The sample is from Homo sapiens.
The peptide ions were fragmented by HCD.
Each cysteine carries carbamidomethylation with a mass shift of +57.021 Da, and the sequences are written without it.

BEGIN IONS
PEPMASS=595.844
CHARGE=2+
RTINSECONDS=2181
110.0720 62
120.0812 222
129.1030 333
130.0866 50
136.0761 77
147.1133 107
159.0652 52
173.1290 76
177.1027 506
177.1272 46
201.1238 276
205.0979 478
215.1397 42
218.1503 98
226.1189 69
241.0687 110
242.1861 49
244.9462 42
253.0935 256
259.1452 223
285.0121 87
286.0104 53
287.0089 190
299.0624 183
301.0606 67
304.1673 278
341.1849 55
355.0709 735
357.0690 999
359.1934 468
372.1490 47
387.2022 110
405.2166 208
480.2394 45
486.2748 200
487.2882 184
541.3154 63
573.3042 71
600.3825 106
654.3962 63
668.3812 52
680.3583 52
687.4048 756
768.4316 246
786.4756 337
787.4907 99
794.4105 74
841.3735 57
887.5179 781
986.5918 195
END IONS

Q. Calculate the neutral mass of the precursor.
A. First m/z − 1.00728, then × 2: 1189.673 Da.

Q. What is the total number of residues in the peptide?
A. 11 residues.

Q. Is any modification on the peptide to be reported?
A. No, none.

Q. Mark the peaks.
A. 147.1133 [y1 +K], 359.1934 [y3 +PD], 487.2882 [y4 +K], 687.4048 [y6 +SL], 786.4756 [y7 +V], 887.5179 [y8 +T], 986.5918 [y9 +V], 205.0979 [b2 +GF], 304.1673 [b3 +V], 405.2166 [b4 +T], 129.1030 [y1-H2O], 130.0866 [y1-NH3], 341.1849 [y3-H2O], 387.2022 [b4-H2O], 486.2748 [b5-H2O], 573.3042 [b6-H2O], 177.1027 [a2], 173.1290 [internal VT-CO], 201.1238 [internal VT], 242.1861 [internal LK], 120.0812 [imm. F]

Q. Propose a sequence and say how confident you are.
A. GFVTVSLKPDK
P(correct): 99%

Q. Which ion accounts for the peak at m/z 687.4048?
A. The ion y6 gives the peak at m/z 687.4048; it corresponds to the last 6 residues (SLKPDK), charge 1+.

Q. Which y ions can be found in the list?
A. y1, y3, y4, y6, y7, y8 and y9.